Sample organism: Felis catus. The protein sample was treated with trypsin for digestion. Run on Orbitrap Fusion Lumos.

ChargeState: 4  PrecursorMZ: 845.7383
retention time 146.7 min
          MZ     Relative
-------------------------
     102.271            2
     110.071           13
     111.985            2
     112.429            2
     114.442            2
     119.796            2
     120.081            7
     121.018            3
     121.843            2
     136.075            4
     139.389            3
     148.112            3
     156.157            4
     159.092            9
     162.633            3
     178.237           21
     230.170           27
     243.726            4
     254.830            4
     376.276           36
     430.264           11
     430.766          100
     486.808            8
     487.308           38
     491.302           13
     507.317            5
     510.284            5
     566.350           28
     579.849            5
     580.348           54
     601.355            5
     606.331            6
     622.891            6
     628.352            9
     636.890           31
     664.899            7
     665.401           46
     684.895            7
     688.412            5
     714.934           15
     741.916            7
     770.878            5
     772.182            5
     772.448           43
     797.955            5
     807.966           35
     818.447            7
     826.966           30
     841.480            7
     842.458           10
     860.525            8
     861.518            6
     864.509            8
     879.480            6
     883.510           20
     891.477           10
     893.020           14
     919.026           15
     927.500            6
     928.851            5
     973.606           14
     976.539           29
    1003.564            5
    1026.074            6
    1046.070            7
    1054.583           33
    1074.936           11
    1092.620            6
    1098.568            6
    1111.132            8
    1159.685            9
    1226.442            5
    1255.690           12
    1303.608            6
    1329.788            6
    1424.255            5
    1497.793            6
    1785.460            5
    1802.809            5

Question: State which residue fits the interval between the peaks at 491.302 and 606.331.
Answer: With a residue mass of 115.027, aspartate (D) matches the gap of 115.029.

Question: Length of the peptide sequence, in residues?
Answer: Residue count: 22.

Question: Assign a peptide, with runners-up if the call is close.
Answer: [TMT6plex]-K[TMT6plex]GTDLWLGVDALGLNIYEK[TMT6plex]DDK[TMT6plex], 99%

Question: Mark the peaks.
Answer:
430.766	b4²⁺
580.348	b6²⁺
665.401	b8²⁺
772.448	b10²⁺
487.308	b5²⁺
376.276	y1
807.966	b11²⁺
1054.583	y15²⁺
636.890	b7²⁺
826.966	y10²⁺
976.539	y13²⁺
230.170	intact tag
883.510	y11²⁺
714.934	b9²⁺
919.026	y12²⁺
893.020	b13²⁺
973.606	b5
491.302	y2
1255.690	y6
159.092	immonium W
628.352	y6²⁺
1159.685	b6
864.509	b12²⁺
860.525	b4
1111.132	y16²⁺
841.480	precursor-NH3⁴⁺
818.447	y10-NH3²⁺
684.895	y7²⁺
1046.070	y15-NH3²⁺
741.916	y8²⁺
1026.074	y14²⁺
1092.620	y5
1329.788	b8
606.331	y3
136.075	immonium Y

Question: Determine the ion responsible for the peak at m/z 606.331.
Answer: The ion y3 accounts for m/z 606.331: the last 3 residues (DDK), charge 1+.

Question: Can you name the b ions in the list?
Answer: b4, b5, b6, b7, b8, b9, b10, b11, b12 and b13.

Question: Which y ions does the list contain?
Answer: y1, y2, y3, y5, y6, y7, y8, y10, y11, y12, y13, y14, y15 and y16.